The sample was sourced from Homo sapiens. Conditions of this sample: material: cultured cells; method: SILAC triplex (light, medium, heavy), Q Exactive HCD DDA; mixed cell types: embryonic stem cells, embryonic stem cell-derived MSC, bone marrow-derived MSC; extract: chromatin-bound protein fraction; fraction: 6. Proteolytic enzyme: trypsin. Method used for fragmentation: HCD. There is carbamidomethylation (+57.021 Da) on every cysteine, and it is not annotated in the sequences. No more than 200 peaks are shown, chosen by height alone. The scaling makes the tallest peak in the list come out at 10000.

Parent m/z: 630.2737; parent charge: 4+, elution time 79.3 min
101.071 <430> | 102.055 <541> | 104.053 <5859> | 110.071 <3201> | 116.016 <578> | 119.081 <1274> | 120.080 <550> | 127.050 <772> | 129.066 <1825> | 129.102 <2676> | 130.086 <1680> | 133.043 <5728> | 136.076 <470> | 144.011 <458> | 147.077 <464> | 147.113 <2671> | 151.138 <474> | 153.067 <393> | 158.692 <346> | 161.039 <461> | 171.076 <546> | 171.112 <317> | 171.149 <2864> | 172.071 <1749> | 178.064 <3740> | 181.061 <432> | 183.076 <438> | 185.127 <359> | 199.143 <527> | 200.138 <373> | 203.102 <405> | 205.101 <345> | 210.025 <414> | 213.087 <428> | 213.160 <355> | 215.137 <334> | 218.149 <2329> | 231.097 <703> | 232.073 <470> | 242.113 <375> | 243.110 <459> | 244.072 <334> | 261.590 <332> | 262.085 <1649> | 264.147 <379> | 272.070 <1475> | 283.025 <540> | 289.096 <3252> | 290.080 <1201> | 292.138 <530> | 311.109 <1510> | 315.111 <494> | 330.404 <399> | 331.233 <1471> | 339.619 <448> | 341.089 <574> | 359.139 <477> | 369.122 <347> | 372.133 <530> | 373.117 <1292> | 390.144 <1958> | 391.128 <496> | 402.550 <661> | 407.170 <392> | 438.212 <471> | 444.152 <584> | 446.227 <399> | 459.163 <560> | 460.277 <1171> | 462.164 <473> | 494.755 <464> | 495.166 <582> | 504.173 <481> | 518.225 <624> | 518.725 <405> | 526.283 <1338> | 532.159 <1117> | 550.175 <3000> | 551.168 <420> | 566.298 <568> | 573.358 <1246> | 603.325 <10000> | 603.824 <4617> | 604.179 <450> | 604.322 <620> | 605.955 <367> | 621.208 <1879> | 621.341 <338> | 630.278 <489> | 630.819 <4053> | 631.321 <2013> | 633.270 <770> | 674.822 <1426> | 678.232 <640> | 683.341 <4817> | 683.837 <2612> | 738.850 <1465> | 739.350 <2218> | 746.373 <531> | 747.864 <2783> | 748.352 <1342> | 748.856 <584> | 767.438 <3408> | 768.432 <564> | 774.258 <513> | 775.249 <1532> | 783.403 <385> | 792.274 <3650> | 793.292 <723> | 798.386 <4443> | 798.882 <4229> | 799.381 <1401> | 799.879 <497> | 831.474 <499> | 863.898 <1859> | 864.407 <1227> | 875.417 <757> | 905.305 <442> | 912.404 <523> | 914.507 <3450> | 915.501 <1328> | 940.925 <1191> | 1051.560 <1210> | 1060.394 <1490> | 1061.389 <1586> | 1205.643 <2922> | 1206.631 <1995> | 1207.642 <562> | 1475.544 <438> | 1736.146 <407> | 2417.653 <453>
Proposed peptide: CQTCAGNMTECPGHFGHIELAK
How sure: 0.99
Other contenders: none close
Monoisotopic mass: 2517.0658 Da | Explained intensity: 71% | Species: Homo sapiens | Precursor neutral mass: 2517.066 Da
Marked peaks:
101.071 → Imm-Q
102.055 → Imm-E
104.053 → Imm-M
110.071 → Imm-H
120.080 → Imm-F
129.066 → int(AG)
129.102 → y1-18
130.086 → y1-17
133.043 → a1
147.113 → y1
172.071 → int(GN)
185.127 → int(LA)
200.138 → y2-18
203.102 → int(TE-28)
213.087 → int(TE-18)
218.149 → y2
231.097 → int(TE)
232.073 → int(CA)
243.110 → int(AGN)
244.072 → int(TC-18)
262.085 → int(TC)
272.070 → b2-17
289.096 → b2
290.080 → int(EC)
292.138 → int(PGH)
315.111 → int(CPG)
331.233 → y3
372.133 → b3-18
373.117 → b3-17
390.144 → b3
391.128 → int(TEC)
402.550 → y11^3
444.152 → int(ECPG)
460.277 → y4
526.283 → y9^2
532.159 → b4-18
550.175 → b4
573.358 → y5
603.325 → y11^2
603.824 → y11^2+i
604.179 → b5-17
604.322 → y11^2+2i
621.208 → b5
674.822 → y12-17^2
678.232 → b6
683.341 → y12^2
683.837 → y12^2+i
738.850 → y13-18^2
739.350 → y13-17^2
747.864 → y13^2
767.438 → y7
774.258 → b7-18
775.249 → b7-17
792.274 → b7
798.386 → y14^2
798.882 → y14^2+i
799.381 → y14^2+2i
799.879 → y14^2+3i
863.898 → y15^2
864.407 → y15^2+i
905.305 → b8-18
912.404 → y16-17^2
914.507 → y8
940.925 → y17-17^2
1051.560 → y9
1205.643 → y11